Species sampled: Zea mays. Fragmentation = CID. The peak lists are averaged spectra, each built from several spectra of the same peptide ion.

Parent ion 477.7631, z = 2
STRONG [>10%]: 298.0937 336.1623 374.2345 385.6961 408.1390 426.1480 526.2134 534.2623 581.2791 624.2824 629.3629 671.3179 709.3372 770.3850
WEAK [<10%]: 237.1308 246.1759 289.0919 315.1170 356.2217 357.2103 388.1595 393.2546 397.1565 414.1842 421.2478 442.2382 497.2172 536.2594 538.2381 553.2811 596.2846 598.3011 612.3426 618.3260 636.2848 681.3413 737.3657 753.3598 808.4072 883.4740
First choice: AIVHC(+57.02)QVK, 99%
Modifications: carbamidomethylation on C5 | Calculated monoisotopic mass: 953.5117 Da | Intensity explained: 78% | Order not shown by the fragments: none
Ions assigned: 237.1308: VH internal, 246.1759: y_2, 289.0919: C(+57.02)Q internal, 298.0937: HC(+57.02) internal, 336.1623: y_5^2+, 356.2217: y_3-18, 357.2103: y_3-17, 374.2345: y_3, 385.6961: y_6^2+, 388.1595: C(+57.02)QV internal, 393.2546: a_4, 397.1565: VHC(+57.02) internal, 421.2478: b_4, 426.1480: HC(+57.02)Q internal, 442.2382: y_7^2+, 534.2623: y_4, 553.2811: a_5, 581.2791: b_5, 671.3179: y_5, 681.3413: a_6, 709.3372: b_6, 753.3598: y_6-17, 770.3850: y_6, 808.4072: b_7, 883.4740: y_7